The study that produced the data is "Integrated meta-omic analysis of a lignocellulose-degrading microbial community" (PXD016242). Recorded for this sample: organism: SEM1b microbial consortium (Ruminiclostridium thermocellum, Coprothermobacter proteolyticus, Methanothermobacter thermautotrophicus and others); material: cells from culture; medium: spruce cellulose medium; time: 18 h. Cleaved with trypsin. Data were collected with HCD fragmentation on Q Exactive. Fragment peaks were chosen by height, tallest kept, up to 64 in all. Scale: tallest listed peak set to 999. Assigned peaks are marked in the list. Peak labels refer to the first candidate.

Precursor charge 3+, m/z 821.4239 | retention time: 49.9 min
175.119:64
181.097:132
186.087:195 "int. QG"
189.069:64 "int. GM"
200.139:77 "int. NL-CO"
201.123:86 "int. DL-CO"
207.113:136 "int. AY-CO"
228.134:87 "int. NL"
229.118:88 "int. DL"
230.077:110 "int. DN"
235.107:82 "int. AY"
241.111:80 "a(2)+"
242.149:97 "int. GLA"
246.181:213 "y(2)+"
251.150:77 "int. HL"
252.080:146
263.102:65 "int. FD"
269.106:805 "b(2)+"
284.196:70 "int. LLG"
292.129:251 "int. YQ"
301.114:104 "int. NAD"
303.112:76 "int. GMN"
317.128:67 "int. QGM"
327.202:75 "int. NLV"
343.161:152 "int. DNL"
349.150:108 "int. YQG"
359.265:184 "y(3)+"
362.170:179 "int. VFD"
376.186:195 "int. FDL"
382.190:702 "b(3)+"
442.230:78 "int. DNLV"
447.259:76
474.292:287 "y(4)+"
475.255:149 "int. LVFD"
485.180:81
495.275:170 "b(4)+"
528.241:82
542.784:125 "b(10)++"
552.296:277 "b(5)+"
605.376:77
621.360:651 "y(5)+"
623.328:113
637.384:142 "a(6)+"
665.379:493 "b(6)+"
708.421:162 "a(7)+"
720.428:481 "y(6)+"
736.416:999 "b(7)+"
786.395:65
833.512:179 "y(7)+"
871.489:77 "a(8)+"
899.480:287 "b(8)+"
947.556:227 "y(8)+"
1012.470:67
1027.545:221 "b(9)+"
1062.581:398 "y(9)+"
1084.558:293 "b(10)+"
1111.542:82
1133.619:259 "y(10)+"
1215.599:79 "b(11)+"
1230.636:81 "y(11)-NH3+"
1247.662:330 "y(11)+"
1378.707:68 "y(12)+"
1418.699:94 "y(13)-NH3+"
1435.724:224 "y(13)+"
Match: MHLLGLAYQGMNADNLVFDLVK (almost certain)
Elemental formula: C111H176N28O31S2
Mass error: +0.0 ppm
Share of listed intensity explained: 92%
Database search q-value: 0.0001
Source protein: Methyl-coenzyme M reductase I subunit beta (mcrB, O27236)
Protein's organism: Methanothermobacter thermautotrophicus
Order taken from the database: M1-H2, V21-K22